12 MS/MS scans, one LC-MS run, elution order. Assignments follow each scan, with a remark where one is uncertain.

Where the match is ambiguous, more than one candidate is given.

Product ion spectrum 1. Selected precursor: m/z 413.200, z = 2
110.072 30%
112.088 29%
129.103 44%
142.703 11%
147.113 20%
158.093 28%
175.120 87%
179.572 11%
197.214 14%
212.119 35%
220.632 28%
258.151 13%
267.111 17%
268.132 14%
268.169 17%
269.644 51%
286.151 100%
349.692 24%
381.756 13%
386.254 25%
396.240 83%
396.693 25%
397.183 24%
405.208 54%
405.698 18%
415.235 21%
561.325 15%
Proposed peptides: no confident match

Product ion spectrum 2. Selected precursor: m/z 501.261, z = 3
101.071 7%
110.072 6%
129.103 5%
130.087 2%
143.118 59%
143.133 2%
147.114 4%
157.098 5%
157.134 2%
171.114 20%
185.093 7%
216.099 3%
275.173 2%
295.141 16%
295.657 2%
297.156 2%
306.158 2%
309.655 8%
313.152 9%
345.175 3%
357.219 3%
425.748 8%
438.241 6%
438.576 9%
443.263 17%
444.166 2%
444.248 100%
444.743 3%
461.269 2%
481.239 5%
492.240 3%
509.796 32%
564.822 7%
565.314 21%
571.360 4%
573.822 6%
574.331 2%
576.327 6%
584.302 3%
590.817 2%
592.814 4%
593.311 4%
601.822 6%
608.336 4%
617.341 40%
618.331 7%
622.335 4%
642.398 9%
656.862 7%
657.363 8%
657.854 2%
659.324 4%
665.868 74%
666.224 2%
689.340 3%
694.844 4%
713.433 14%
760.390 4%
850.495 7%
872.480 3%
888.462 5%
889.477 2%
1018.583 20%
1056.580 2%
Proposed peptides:
#1 LANEDKAEAERQK: leaning, 65%
#2 something unlisted: doubtful, 35%
Labelled peaks: 101.071 is Imm-Q | 129.103 is y1-H2O+ | 147.114 is y1+ | 659.324 is y11++ | 694.844 is y12++ | 760.390 is y6+ | 130.087 is y1-NH3+ | 157.134 is a2+ | 275.173 is y2+
Likely also present: AVPSQPAHAAKPAQK, 3+, precursor 500.95. Ions: 171.114 is b2+ | 443.263 is y4+ | 571.360 is y5+ | 642.398 is y6+ | 713.433 is y7+ | 850.495 is y8+ | 1018.583 is y10+

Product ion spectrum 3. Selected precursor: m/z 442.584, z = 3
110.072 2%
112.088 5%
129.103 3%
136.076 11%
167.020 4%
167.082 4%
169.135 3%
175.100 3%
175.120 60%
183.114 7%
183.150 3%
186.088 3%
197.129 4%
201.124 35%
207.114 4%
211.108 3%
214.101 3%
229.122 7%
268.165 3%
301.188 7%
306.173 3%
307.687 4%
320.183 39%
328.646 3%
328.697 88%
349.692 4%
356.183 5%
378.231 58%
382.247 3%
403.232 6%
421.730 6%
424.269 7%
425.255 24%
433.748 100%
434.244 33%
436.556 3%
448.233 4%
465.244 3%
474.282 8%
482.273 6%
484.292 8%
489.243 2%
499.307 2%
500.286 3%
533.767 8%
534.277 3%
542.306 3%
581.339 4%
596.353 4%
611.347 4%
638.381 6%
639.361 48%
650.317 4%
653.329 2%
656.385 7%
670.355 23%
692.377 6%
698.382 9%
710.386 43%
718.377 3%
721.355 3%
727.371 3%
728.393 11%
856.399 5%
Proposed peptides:
#1 RVLDADPERVR: doubtful, 30%
#2 something unlisted: leaning, 70%
Labelled peaks: 328.697 is y5++ | 175.120 is y1+ | 639.361 is y5-NH3+ | 320.183 is y5-NH3++ | 670.355 is b6+ | 484.292 is b4+ | 656.385 is y5+ | 638.381 is y5-H2O+ | 482.273 is int. PERV | 421.730 is y7++ | 112.088 is Imm-R-NH3 | 542.306 is y4-NH3+ | 653.329 is b6-NH3+

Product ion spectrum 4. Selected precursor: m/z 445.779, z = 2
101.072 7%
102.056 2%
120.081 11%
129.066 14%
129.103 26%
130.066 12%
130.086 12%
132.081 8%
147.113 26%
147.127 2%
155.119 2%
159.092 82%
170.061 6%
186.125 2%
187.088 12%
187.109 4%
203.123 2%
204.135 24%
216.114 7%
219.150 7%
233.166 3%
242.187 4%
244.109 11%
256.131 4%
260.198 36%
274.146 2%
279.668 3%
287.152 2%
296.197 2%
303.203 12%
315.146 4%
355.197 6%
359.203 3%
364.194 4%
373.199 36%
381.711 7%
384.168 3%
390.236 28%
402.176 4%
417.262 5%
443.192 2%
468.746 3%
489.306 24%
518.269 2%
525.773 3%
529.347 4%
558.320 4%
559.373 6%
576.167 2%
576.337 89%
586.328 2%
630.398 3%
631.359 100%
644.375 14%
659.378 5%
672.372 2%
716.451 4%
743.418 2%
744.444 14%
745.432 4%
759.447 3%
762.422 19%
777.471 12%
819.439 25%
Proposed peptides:
#1 IFRVDLK: tentative, 50%
#2 IFRVDIK: doubtful, 15%
#3 something unlisted: doubtful, 35%
Labelled peaks for the first candidate: 631.359 is b5+ | 260.198 is y2+ | 129.103 is y1-H2O+ | 147.113 is y1+ | 744.444 is b6+ | 130.086 is y1-NH3+ | 777.471 is y6+ | 120.081 is Imm-F | 417.262 is b3+ | 716.451 is a6+ | 242.187 is y2-H2O+ | 759.447 is y6-H2O+ | 630.398 is y5+ | 233.166 is a2+

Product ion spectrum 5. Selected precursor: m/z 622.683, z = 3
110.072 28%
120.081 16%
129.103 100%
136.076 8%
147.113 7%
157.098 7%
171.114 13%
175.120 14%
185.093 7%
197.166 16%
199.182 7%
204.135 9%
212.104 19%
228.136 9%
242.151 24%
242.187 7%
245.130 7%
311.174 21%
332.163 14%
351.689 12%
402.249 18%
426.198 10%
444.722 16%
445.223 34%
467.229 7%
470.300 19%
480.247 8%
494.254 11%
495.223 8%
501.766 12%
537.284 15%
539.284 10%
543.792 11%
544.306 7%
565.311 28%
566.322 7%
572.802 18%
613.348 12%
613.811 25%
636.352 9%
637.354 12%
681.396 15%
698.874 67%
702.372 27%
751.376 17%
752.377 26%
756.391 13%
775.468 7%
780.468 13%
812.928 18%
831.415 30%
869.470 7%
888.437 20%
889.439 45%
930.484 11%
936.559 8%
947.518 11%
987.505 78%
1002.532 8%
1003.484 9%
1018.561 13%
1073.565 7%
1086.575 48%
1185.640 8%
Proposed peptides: no peptide assigned

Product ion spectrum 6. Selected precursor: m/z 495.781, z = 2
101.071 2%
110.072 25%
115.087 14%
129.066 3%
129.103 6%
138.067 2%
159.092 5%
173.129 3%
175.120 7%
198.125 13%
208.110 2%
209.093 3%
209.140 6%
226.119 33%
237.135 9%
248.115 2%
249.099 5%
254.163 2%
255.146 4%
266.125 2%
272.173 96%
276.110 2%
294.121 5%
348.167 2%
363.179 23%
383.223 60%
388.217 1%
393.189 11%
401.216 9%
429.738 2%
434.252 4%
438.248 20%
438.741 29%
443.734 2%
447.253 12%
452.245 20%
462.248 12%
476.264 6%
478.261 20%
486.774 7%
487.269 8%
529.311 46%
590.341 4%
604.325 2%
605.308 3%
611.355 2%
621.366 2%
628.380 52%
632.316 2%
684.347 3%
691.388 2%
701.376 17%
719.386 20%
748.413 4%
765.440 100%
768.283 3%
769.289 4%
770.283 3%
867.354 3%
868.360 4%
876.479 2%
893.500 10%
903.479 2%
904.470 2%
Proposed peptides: no reliable match

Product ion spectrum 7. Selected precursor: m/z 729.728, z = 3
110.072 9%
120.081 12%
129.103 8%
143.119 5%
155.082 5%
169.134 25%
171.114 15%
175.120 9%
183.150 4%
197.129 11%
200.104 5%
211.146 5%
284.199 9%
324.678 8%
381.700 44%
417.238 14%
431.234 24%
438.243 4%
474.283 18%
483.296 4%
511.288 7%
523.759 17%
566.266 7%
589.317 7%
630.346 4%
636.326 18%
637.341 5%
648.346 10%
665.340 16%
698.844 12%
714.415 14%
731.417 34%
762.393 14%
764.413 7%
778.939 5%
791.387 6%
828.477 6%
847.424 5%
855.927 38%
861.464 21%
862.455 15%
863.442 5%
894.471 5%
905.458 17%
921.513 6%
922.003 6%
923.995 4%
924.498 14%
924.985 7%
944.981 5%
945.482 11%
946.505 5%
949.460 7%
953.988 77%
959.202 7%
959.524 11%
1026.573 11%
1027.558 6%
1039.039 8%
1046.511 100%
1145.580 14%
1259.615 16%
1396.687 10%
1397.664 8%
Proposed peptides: none found

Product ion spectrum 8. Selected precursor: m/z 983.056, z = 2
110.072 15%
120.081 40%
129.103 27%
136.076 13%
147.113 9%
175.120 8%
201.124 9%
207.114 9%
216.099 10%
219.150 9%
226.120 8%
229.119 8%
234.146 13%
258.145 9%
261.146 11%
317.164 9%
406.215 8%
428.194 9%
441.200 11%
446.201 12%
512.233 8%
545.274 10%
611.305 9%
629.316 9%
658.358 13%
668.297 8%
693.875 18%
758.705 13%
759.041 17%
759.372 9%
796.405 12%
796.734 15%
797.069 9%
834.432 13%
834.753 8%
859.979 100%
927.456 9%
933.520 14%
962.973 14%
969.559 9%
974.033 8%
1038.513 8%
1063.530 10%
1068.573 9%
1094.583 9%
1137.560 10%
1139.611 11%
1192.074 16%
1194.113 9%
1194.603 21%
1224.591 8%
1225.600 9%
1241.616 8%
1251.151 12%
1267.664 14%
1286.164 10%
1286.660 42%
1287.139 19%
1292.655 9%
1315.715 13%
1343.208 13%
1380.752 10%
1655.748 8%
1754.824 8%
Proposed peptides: unassigned

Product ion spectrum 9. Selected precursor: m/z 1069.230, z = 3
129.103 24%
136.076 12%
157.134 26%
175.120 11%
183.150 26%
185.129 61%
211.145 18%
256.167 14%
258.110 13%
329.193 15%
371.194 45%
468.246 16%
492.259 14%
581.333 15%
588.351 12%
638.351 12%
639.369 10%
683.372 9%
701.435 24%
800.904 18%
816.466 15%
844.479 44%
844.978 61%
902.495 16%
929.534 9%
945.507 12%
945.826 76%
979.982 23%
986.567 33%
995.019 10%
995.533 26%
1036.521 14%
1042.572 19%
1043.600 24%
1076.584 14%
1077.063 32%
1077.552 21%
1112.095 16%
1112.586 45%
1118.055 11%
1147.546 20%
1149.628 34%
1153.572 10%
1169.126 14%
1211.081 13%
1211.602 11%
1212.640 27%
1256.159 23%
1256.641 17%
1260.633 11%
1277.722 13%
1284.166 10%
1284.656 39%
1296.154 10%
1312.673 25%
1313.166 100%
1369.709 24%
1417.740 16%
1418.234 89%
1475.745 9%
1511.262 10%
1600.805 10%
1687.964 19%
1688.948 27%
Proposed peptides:
#1 IAADPLGGSSLAYWDPIAEKYGLDITVVNR at M+1: fairly confident, 90%
Elemental formula: C146H226N36O45
Labelled peaks: 1313.166 is y24++ isotope | 1418.234 is y26++ isotope | 185.129 is b2+ | 844.978 is y15++ isotope | 371.194 is b4+ | 844.479 is y15++ | 1149.628 is y10+ | 986.567 is y9+ | 157.134 is a2+ | 1312.673 is y24++ | 701.435 is y6+ | 1687.964 is y15+ | 1112.095 is y19++ | 468.246 is b5+ | 1417.740 is y26++ | 581.333 is b6+ | 816.466 is y7+ | 256.167 is b3+ | 258.110 is int. AAD | 1277.722 is y11+ | 588.351 is y5+ | 638.351 is b7+ | 136.076 is Imm-Y | 175.120 is y1+ | 1284.166 is y23++ | 995.019 is y17++ | 639.369 is y11++ | 929.534 is y8+

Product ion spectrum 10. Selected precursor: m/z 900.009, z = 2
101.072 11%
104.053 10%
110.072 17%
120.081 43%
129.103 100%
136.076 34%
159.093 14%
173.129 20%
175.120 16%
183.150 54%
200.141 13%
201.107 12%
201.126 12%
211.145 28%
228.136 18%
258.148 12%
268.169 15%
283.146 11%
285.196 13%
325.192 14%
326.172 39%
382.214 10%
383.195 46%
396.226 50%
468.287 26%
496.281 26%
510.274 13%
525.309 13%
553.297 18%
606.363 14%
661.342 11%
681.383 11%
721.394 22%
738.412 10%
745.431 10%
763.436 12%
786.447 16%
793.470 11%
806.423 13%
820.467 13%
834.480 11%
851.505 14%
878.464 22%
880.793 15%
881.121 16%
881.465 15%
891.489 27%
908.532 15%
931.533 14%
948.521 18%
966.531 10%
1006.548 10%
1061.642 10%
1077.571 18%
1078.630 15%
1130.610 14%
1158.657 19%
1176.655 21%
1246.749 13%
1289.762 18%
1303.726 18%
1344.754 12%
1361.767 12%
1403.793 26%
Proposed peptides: unknown

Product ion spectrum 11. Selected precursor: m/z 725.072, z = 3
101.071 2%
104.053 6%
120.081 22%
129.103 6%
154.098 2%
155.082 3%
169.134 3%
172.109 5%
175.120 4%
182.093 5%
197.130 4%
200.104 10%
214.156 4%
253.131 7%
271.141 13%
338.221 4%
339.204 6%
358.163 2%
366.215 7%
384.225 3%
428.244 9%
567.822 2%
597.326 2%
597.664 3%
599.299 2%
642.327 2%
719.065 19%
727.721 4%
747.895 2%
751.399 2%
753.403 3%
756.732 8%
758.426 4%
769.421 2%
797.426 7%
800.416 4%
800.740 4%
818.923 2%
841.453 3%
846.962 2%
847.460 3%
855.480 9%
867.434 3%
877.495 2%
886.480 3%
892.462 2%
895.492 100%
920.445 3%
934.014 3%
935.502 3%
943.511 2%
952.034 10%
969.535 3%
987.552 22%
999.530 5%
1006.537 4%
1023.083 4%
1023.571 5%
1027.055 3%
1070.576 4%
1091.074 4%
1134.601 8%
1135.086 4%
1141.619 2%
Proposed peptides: unknown

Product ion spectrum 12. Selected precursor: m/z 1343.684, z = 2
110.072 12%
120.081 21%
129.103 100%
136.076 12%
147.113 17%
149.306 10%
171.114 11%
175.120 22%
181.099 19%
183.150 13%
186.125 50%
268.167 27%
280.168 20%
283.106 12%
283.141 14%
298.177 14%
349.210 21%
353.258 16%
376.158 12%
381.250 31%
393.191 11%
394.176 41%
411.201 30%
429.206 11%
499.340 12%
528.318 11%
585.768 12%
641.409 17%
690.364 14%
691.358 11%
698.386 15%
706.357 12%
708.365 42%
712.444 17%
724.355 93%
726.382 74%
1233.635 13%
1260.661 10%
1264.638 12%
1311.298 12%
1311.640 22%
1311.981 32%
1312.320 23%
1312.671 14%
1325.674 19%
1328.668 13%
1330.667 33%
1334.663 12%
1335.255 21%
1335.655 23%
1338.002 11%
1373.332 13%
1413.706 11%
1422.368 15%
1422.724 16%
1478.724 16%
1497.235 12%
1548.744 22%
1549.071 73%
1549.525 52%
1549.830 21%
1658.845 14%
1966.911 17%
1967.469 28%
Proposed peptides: unknown

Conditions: The study covers Nitratidesulfovibrio vulgaris str. Hildenborough and Methanococcus maripaludis S2. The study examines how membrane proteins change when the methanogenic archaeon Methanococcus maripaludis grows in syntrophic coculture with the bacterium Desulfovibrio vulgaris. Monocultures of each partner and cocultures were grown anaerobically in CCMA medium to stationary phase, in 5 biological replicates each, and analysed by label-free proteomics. Recorded for this sample: material: whole cells; medium: CCMA medium, anaerobic, 37 °C; time: stationary phase. Enzyme: trypsin. The instrument in this experiment was Orbitrap Exploris 480; ions were fragmented by HCD.